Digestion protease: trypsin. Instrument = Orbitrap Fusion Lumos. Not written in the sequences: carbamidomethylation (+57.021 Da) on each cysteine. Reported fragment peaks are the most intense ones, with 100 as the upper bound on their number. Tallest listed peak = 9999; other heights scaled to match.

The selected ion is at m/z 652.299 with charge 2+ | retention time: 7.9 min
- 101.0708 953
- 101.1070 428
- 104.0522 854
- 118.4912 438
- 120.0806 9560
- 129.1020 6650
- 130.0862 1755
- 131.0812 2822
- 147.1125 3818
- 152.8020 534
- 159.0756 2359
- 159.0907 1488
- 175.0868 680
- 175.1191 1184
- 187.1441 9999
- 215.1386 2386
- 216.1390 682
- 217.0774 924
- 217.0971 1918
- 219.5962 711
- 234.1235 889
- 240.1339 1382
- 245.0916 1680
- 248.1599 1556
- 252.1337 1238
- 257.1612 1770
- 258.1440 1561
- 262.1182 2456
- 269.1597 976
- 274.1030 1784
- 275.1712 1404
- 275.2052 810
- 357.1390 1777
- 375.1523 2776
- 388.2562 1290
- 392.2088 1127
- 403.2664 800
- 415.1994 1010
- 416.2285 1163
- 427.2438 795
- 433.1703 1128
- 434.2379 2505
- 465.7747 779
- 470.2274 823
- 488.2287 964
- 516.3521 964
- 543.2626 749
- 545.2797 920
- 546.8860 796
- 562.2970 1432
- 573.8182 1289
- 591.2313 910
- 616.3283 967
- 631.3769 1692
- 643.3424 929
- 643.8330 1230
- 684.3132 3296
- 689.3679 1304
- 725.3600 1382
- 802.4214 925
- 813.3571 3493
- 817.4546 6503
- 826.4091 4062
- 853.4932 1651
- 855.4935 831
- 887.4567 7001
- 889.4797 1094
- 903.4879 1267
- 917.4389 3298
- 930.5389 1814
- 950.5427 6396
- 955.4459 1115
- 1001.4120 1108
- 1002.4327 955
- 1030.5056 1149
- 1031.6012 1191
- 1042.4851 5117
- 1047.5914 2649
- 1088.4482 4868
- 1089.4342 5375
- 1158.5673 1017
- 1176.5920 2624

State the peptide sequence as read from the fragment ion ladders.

A neutral mass of 1302.583 Da follows from the precursor at m/z 652.299 with charge 2+.

The y ions, taken from the C-terminus, build up from water plus a proton (19.018):
y1 147.1125: +128.0947 = K
y2 248.1599: +101.0474 = T
y3 434.2379: +186.0780 = W
y4 562.2970: +128.0591 = Q
y5 725.3600: +163.0630 = Y
y6 826.4091: +101.0491 = T
y7 955.4459: +129.0368 = E
y8 1042.4851: +87.0392 = S
MH+ minus the last y ion: 261.11 = a gap, perhaps F + N

What the steps support is (261.11 Da)SETYQWTK; they leave the rest open.

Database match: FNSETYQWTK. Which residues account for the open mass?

261.11 Da is FN, whose residues add up to 261.111.
Total: 1302.588 Da calculated, 1302.583 Da from the precursor.

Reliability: 99%
Peaks accounted for: 147.11 [y1] | 248.16 [y2] | 434.24 [y3] | 562.30 [y4] | 725.36 [y5] | 826.41 [y6] | 955.45 [y7] | 1042.49 [y8] | 262.12 [b2] | 129.10 [y1-18] | 130.09 [y1-17] | 416.23 [y3-18] | 245.09 [b2-17] | 234.12 [a2] | 101.07 [imm(Q)] | 101.11 [imm(K)] | 120.08 [imm(F)] | 159.09 [imm(W)]